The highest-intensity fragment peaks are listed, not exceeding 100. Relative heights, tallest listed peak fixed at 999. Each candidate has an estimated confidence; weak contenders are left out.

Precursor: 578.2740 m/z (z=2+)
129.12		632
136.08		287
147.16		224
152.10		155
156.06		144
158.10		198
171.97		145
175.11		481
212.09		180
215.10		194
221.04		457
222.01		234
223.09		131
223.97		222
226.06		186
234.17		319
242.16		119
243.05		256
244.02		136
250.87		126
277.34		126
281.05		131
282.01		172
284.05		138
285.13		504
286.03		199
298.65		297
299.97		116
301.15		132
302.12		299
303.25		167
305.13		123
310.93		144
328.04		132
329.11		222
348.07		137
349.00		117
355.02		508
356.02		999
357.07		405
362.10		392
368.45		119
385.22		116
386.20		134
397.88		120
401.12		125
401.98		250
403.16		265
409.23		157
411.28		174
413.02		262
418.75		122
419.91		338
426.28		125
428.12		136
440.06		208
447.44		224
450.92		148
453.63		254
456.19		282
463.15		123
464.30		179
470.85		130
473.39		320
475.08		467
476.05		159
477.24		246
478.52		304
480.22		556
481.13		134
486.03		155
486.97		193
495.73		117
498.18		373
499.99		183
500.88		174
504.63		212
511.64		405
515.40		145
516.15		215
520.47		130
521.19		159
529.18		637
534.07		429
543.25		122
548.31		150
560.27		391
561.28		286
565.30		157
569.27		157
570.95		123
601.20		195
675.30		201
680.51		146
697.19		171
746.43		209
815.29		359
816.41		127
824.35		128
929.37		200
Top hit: KNS[+79.9663]AAELGASK
Estimated confidence: 0.99
Alternatives: none
Mods: phosphorylation on S3; Monoisotopic mass: 1154.5333 Da; Neutral mass: 1154.533 Da
Interpreted peaks: y1-H2O at 129.12 | y1 at 147.16 | a2 at 215.10 | b2-NH3 at 226.06 | y2 at 234.17 | b2 at 243.05 | y3 at 305.13 | y4 at 362.10 | b4-H2O at 463.15 | y5 at 475.08 | y5 M+1 at 476.05 | precursor-H3PO4++ at 529.18 | precursor-H2O++ at 569.27 | y7 at 675.30 | y8 at 746.43 | y9-H3PO4 at 815.29 | y9-H3PO4 M+1 at 816.41 | b9-H3PO4 at 824.35 | y10-H3PO4 at 929.37

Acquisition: Source organism: Mus musculus. Cell lysates in-gel digested with trypsin or in-solution digested with sequential TiO2/Fe-NTA phosphopeptide enrichment (n=3 per group); nanoLC-ESI-MS/MS positive mode on Orbitrap Fusion Lumos; Mascot/Scaffold search, Progenesis label-free quantification. Recorded for this sample: material: endothelial cells; extract: phosphopeptide enrichment, TiO2. Instrument of acquisition: Orbitrap Fusion Lumos. Fragment masses are of low resolution, good to about 0.5 m/z.